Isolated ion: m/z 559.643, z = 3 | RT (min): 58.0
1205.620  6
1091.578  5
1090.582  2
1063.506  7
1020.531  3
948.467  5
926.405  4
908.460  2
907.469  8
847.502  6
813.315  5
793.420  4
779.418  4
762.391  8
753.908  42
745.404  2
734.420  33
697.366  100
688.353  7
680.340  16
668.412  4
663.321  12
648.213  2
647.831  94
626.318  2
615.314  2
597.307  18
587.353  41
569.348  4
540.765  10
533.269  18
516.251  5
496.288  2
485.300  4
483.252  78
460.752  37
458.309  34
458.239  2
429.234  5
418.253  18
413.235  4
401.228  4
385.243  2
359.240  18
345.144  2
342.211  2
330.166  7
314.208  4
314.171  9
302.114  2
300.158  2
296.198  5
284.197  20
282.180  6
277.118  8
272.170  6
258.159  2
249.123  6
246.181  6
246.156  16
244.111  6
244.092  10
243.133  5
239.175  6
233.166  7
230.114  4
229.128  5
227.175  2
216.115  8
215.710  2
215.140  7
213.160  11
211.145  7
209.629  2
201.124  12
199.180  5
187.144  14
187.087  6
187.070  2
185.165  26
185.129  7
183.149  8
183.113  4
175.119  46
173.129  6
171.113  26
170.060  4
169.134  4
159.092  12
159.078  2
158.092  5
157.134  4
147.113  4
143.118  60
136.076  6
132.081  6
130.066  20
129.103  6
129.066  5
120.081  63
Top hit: GLIVTLDWVFDSRR
P(correct): 99%
Modified residues: none
Elemental formula: C77H121N21O21
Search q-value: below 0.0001
Protein: FMN-dependent alpha-hydroxy acid dehydrogenase (FRAAL3579, Q0RJT8)
Residues: 154-167
Protein's organism: Frankia alni
Order not shown by the fragments: G1-L2, V9-D11, S12-R13
Ions assigned:
175.119	y1
418.253	y3
209.629	y3 2+
779.418	y6
483.252	y7 2+
540.765	y8 2+
597.307	y9 2+
647.831	y10 2+
697.366	y11 2+
753.908	y12 2+
171.113	b2
284.197	b3
158.092	y1-NH3
401.228	y3-NH3
516.251	y4-NH3
663.321	y5-NH3
762.391	y6-NH3
948.467	y7-NH3
1063.506	y8-NH3
688.353	y11-H2O 2+
143.118	a2
173.129	VT-CO internal
183.113	VT-H2O internal
185.165	IV-CO internal
187.144	TL-CO internal
199.180	LI-CO internal
201.124	VT internal
213.160	IV internal
215.140	TL internal
227.175	LI internal
296.198	IVT-H2O internal
302.114	DW internal
314.208	IVT internal
330.166	TLD internal
429.234	VTLD internal
120.081	F immonium
159.092	W immonium
Likely co-fragmented peptide: GWTQDGGELFEVLAR/3 at m/z 559.95, with y2 246.156, y3 359.240, y4 458.309, y5 587.353, y6 734.420, y7 847.502, y11 1205.620

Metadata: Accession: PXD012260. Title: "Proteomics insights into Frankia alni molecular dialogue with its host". The sample is from Frankia alni ACN14a. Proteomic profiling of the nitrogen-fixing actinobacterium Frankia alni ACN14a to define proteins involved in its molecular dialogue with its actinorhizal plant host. The sample: strain: ACN14a. Protease for the digest: trypsin. Instrument | Q Exactive.